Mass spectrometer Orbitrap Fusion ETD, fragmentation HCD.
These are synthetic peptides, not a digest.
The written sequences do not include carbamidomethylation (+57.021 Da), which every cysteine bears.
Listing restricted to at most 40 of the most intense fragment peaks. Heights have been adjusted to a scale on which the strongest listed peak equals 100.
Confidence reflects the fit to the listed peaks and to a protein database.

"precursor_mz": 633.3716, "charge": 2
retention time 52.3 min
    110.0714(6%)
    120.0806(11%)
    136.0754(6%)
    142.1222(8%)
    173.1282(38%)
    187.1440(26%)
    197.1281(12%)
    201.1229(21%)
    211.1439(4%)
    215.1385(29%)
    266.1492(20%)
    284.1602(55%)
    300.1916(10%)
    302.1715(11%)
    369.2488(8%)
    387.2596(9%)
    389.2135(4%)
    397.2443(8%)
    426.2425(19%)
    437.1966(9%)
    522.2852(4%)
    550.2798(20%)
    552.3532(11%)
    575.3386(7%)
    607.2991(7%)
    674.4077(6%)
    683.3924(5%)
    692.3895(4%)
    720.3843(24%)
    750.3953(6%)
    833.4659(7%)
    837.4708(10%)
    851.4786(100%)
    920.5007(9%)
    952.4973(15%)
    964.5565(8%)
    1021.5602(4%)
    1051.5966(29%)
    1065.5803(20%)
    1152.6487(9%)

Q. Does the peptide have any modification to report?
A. None to report.

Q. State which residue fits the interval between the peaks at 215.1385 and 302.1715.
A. It works out to 87.0330, which fits serine (S) (residue mass 87.0320).

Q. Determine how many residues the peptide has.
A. The peptide is 12 residues long.

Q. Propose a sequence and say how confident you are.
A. ITSLPAMHLGLL
Confidence: fairly high

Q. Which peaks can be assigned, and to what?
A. [(851.48, "y8"), (284.16, "b3-H2O"), (173.13, "int(SL-CO)"), (1051.60, "y10"), (215.14, "b2"), (187.14, "a2"), (201.12, "int(SL)"), (550.28, "int(PAMHL)"), (197.13, "b2-H2O"), (552.35, "y5"), (302.17, "b3"), (1152.65, "y11"), (437.20, "int(PAMH)"), (964.56, "b9"), (397.24, "b4-H2O"), (607.30, "int(PAMHLG)"), (110.07, "imm H"), (683.39, "y6"), (1021.56, "b10"), (211.14, "int(LP)")]

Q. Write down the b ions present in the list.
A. b2, b3, b9 and b10.